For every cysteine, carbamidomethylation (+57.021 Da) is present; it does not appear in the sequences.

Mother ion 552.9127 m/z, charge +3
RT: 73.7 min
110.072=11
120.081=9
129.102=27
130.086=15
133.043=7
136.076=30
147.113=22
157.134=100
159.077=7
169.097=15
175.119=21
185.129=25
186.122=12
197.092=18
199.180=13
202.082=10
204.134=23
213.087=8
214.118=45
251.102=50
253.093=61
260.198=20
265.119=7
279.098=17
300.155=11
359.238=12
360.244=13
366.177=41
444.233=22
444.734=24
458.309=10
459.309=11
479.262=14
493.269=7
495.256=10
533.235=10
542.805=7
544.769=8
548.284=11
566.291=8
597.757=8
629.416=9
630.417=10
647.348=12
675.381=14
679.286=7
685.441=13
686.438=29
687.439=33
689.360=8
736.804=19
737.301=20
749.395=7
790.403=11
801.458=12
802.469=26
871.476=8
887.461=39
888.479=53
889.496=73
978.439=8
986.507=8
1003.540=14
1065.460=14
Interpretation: ALDYESCEHYELK, probability 0.99
PTMs: only the fixed ones | Calculated monoisotopic mass: 1655.7137 Da | Mass error: +1.5 ppm | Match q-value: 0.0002 | Species: Macaca mulatta | Precursor neutral mass: 1655.716 Da | Stretches of unproven order: A1-L2, C7-E8, H9-E11
Annotation: 110.07 = imm H, 129.10 = y1-H2O, 130.09 = y1-NH3, 133.04 = imm C(cam), 136.08 = imm Y, 147.11 = y1, 157.13 = a2, 185.13 = b2, 260.20 = y2, 300.16 = b3, 533.24 = y8^2+, 597.76 = y9^2+, 679.29 = b6, 689.36 = y5, 736.80 = y11^2+, 737.30 = y11^2+ M+1, 978.44 = y7, 1065.46 = y8
Looks chimeric with: DHLISVTPDSIRDGK [z=3] - 204.13 = y2, 253.09 = b2, 366.18 = b3, 479.26 = b4, 566.29 = b5, 675.38 = y6, 790.40 = y7, 887.46 = y8

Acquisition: Material from Macaca mulatta was analysed. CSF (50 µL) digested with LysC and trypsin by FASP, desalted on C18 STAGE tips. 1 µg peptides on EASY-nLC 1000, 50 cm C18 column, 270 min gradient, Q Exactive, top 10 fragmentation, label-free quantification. Conditions of this sample: material: cerebrospinal fluid. Protease used: trypsin. Instrument and fragmentation method: Q Exactive, HCD.